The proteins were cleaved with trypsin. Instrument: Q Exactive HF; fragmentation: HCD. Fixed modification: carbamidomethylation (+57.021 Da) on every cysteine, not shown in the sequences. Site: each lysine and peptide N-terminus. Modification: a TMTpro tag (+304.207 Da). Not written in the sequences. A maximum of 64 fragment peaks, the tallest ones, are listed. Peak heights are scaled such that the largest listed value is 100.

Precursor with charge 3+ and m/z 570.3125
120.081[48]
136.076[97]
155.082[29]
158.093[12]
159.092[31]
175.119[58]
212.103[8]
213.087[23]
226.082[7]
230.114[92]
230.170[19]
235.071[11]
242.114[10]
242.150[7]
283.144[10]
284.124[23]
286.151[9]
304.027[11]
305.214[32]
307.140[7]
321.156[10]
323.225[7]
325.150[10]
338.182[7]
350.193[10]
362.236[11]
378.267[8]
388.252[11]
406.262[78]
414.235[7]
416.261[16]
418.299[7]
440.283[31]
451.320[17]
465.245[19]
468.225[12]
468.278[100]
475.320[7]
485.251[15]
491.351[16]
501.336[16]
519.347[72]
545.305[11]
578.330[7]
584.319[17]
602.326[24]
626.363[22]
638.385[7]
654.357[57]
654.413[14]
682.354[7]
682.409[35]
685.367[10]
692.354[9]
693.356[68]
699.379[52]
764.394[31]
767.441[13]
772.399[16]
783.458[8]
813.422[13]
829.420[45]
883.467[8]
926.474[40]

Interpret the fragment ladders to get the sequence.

The precursor at m/z 570.3125, charge 3+, has a neutral mass of 1707.916 Da.

Series: y; read from: C-terminus; start: water plus a proton (19.018):
y1 175.119: +156.101 = R
y2 338.182: +163.063 = Y
y3 485.251: +147.069 = F
y4 584.319: +99.068 = V
y5 685.367: +101.048 = T
y6 772.399: +87.032 = S
y7 829.420: +57.021 = G
y8 926.474: +97.054 = P
Subtracting the last y ion from MH+: 782.45 = a stretch that the mass alone does not identify

From the N-terminus, the b series, with one proton (1.007) as its origin:
b1 406.262: +405.255 = T with the terminal +304.21
b2 519.347: +113.085 = L/I
b3 682.409: +163.062 = Y
b4 783.458: +101.049 = T

It matches TIYTPGSTVFYR, which is 1707.916 Da by calculation. Telling L from I takes more than these masses.

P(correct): 99%
Assigned peaks: 175.12 y(1), 338.18 y(2), 485.25 y(3), 584.32 y(4), 685.37 y(5), 772.40 y(6), 829.42 y(7), 926.47 y(8), 406.26 b(1), 519.35 b(2), 682.41 b(3), 783.46 b(4), 158.09 y(1)-NH3, 321.16 y(2)-NH3, 468.23 y(3)-NH3, 501.34 b(2)-H2O, 378.27 a(1), 491.35 a(2), 654.41 a(3), 155.08 internal PG, 242.11 internal PGS, 120.08 imm. F, 136.08 imm. Y, 305.21 whole tag